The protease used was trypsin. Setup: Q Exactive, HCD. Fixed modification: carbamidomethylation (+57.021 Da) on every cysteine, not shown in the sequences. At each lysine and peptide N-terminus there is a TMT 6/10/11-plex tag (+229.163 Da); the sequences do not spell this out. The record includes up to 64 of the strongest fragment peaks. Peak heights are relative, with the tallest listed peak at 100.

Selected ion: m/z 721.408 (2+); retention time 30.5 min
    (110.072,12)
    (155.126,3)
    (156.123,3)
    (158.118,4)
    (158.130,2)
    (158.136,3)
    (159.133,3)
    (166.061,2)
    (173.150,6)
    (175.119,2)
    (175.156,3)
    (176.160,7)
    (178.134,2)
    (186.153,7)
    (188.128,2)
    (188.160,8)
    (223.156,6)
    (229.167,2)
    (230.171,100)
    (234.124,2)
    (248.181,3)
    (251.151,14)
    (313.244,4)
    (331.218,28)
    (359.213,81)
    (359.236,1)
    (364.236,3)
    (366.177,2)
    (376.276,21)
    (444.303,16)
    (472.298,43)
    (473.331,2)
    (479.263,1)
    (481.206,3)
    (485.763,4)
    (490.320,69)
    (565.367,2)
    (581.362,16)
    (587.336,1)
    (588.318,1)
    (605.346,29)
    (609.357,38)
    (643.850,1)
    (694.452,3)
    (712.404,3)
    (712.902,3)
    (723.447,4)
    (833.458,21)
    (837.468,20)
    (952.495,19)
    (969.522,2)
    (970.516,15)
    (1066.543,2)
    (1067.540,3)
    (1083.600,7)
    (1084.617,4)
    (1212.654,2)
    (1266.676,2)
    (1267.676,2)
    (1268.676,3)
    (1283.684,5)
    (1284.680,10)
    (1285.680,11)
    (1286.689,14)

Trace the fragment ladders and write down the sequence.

The 2+ precursor ion, m/z 721.408, has neutral mass 1440.801 Da.

y fragments, read from the C-terminus, starting with one water and one proton (19.018):
y1 376.276: +357.258 = K(+229.16)
y2 490.320: +114.044 = N
y3 605.346: +115.026 = a gap consistent with D
y5 833.458: +228.112 = possibly D + L/I, or E + V, or M + P
y6 970.516: +137.058 = H
y7 1083.600: +113.084 = L/I
Whole peptide (MH+) minus the last y ion: 358.21 = E with the terminal +229.16

In the b series, reading runs from the N-terminus and begins at a proton (1.007):
b1 359.213: +358.206 = E with the terminal +229.16
b2 472.298: +113.085 = L/I
b3 609.357: +137.059 = H
b5 837.468: +228.111 = possibly D + L/I, or E + V, or M + P
b6 952.495: +115.027 = a gap consistent with D
b7 1066.543: +114.048 = N
Gap between the last b ion and the whole peptide (MH+, less water): 357.26 = K(+229.16)

The steps fix ELH[228.111 Da][115.027 Da]NK, where a mass stands for residues that they leave open. I and L are not distinguished.

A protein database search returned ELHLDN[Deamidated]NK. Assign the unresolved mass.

228.111 = LD (calculated 228.111)
115.027 = N[Deamidated] (calculated 115.027)
Whole peptide: calculated 1440.798 Da, measured 1440.801.

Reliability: firm
Peak identities: 376.276: y1 +K; 490.320: y2 +N; 605.346: y3 +N[Deamidated]; 833.458: y5 +LD; 970.516: y6 +H; 485.763: y6^2; 1083.600: y7 +L; 359.213: b1 +E; 472.298: b2 +L; 609.357: b3 +H; 837.468: b5 +LD; 952.495: b6 +N[Deamidated]; 1066.543: b7 +N; 587.336: y3-H2O; 588.318: y3-NH3; 331.218: a1; 444.303: a2; 581.362: a3; 712.404: p-H2O^2; 223.156: int LH-CO; 251.151: int LH; 364.236: int LHL; 366.177: int HLD; 479.263: int LHLD; 481.206: int HLDN[Deamidated]; 110.072: imm(H); 230.171: whole tag; 712.902: p-H2O^2+i